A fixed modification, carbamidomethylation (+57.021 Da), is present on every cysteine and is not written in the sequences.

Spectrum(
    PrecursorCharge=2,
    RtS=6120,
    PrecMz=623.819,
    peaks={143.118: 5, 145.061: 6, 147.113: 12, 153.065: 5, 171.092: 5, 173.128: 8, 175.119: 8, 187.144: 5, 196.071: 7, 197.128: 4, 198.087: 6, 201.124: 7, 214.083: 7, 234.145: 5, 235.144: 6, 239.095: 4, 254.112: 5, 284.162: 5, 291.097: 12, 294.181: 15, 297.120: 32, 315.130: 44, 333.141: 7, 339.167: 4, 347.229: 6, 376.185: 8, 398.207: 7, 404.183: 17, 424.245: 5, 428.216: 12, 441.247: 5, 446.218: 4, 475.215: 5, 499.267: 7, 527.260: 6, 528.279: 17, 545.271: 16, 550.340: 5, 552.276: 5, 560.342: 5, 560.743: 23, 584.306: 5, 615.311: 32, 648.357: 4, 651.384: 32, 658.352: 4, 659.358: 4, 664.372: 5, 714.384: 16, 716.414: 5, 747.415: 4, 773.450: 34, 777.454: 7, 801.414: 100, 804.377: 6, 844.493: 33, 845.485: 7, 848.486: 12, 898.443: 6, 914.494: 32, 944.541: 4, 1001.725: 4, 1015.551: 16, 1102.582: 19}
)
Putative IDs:
1. [Carbamyl]-TSTLSVSSFFK (0.99)
Calculated mass: 1245.6241 Da | Matched intensity: 48% | Cleavages seen: 10 of 10 | Precursor neutral mass: 1245.623 Da | Stretches of unproven order: none
Matched peaks: y1 (147.113) | y2 (294.181) | y3 (441.247) | y4 (528.279) | y5 (615.311) | y6 (714.384) | y7 (801.414) | y8 (914.494) | y9 (1015.551) | y10 (1102.582) | b1 (145.061) | b3 (333.141) | b4 (446.218) | y9-H2O(2+) (499.267) | b2-H2O (214.083) | b3-H2O (315.130) | b4-H2O (428.216) | internal LS-CO (173.128) | internal LS (201.124)

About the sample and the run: The analysed material came from Homo sapiens. Sample conditions: strain: NB4; material: cells; medium: RPMI-1640; method: label-free nanoLC-MS/MS, Q Exactive, Top10 HCD. Proteins were digested with trypsin. Fragmentation used: HCD.